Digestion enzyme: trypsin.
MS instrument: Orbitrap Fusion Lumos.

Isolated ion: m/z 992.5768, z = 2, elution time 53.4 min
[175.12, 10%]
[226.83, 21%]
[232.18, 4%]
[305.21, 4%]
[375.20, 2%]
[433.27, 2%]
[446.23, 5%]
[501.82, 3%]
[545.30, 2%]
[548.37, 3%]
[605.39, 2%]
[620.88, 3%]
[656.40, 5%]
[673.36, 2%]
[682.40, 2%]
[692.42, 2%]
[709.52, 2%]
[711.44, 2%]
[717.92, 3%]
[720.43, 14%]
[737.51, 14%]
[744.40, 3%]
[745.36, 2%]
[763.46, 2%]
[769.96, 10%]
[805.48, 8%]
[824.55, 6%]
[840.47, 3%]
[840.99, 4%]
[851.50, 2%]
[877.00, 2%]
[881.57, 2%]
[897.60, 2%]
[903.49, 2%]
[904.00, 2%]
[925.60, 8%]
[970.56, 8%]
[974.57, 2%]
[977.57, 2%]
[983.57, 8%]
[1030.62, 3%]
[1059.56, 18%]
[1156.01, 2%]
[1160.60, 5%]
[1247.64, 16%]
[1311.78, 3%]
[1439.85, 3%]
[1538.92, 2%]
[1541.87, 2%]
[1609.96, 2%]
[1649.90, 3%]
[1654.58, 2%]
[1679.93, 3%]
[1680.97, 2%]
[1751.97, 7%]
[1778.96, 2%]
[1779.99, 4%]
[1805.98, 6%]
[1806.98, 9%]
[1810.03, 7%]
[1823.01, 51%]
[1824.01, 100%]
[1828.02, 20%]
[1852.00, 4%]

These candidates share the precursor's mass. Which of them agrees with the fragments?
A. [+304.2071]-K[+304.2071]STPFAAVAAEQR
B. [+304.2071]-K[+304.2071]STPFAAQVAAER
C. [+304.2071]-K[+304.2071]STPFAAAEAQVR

B = [+304.2071]-K[+304.2071]STPFAAQVAAER. Totals of matched b and y ions: 13 for A, 23 for B and 13 for C.

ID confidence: almost certain, 99%
Marked peaks: [(175.12, "y1"), (305.21, "cleaved tag"), (375.20, "y3"), (446.23, "y4"), (545.30, "y5"), (620.88, "b6++"), (656.40, "b7++"), (673.36, "y6"), (709.52, "a1"), (720.43, "b8++"), (737.51, "b1"), (744.40, "y7"), (769.96, "b9++"), (805.48, "b10++"), (824.55, "b2"), (840.99, "b11++"), (897.60, "a3"), (925.60, "b3"), (983.57, "precursor-H2O++"), (1059.56, "y10"), (1160.60, "y11"), (1247.64, "y12"), (1311.78, "b7"), (1439.85, "b8"), (1538.92, "b9"), (1609.96, "b10"), (1810.03, "b12")]